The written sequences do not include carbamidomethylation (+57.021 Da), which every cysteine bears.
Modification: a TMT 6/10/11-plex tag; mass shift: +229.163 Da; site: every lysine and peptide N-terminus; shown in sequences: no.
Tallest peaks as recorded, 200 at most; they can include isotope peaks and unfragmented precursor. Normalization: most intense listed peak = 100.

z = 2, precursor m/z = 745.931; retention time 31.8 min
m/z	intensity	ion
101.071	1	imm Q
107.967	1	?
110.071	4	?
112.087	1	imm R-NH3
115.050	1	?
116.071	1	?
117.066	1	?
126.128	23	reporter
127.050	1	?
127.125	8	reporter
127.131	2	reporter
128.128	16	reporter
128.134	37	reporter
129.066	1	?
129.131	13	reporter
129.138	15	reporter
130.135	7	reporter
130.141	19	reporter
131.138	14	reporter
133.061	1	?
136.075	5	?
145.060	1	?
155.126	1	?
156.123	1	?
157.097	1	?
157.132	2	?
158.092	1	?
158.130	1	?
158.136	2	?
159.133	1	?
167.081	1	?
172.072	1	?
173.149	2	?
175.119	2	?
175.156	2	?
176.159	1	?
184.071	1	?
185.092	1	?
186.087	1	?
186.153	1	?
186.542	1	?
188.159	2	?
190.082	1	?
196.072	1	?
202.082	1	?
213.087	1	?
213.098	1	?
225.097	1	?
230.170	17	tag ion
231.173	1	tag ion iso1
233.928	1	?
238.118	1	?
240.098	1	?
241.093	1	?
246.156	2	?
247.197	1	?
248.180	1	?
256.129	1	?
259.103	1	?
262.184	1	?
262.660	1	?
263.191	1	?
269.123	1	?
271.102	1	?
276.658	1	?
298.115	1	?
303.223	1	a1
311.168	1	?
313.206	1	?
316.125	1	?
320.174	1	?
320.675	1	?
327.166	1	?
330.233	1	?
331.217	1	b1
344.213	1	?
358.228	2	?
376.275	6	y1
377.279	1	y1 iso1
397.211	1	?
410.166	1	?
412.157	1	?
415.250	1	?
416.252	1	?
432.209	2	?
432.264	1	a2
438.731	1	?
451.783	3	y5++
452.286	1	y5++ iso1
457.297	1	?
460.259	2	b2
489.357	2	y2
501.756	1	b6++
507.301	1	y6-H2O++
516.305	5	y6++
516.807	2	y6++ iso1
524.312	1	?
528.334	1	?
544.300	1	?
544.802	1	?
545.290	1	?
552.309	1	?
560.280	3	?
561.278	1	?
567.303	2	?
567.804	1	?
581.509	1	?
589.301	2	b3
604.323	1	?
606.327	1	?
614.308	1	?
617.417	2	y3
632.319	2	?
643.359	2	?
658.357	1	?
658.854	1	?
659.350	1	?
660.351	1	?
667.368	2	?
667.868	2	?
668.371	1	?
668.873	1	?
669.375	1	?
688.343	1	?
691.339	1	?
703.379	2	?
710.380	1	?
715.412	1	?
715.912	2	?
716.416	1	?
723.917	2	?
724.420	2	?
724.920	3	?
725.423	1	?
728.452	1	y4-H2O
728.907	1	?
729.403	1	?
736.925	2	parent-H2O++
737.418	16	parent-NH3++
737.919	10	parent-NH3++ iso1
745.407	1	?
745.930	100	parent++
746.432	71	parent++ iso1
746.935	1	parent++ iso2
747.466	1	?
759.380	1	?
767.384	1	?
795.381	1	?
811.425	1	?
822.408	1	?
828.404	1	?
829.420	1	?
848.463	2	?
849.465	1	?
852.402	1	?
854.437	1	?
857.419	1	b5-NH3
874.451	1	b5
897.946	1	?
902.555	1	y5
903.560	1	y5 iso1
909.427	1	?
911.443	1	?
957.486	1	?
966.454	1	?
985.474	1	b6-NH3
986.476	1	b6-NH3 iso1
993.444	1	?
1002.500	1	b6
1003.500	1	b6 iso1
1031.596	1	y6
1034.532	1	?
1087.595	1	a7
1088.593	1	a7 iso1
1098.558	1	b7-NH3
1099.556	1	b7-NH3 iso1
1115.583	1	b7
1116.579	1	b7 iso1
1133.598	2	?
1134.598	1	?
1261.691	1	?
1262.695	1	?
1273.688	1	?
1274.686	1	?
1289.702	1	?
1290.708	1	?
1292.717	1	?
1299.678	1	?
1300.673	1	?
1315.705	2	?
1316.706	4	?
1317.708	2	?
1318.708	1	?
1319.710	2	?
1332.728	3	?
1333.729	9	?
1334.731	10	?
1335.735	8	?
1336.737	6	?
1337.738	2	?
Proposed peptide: TEEREQIK (probable, 95%)
Calculated monoisotopic mass: 1489.8506 Da | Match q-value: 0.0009 | Measured neutral mass: 1489.847 Da | Order taken from the database: R4-E5

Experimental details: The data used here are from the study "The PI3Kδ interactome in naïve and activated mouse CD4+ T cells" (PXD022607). Derived from Mus musculus. Conditions of this sample: material: CD4+ T cell blasts; extract: streptavidin affinity purification; mixed: p110δ-AviTag vs control pull-down, unstimulated vs TCR-stimulated. Proteins were digested with trypsin. Setup: Q Exactive Plus, HCD.